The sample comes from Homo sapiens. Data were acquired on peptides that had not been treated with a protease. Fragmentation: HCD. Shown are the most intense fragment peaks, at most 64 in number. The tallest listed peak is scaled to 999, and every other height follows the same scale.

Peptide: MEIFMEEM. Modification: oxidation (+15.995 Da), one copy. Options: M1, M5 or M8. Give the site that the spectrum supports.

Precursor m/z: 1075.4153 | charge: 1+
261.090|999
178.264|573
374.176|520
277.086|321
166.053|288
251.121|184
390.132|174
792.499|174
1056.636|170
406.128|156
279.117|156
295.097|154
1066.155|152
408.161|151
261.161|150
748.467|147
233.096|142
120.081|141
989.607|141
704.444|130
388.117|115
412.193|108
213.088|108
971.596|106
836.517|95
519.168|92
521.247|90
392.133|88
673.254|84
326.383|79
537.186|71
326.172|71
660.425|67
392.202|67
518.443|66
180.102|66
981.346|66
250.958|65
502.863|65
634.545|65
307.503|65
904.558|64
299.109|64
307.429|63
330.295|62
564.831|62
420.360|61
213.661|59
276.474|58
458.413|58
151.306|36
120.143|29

What is seen for y1 at 166.053 and y2 at 295.097 fits M8 and does not fit M5. y1 at 166.053, b2 at 261.090 and b3 at 374.176 can be matched with the modification on M8, but not with it on M1. The location is M8: MEIFMEEM[Oxidation].

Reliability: 99%
Peak labels: 120.081: imm. F; 166.053: y1; 233.096: a2; 261.090: b2; 277.086: y2-18; 295.097: y2; 374.176: b3; 390.132: internal MEE; 392.202: internal IFM; 406.128: y3-18; 408.161: internal FME; 521.247: b4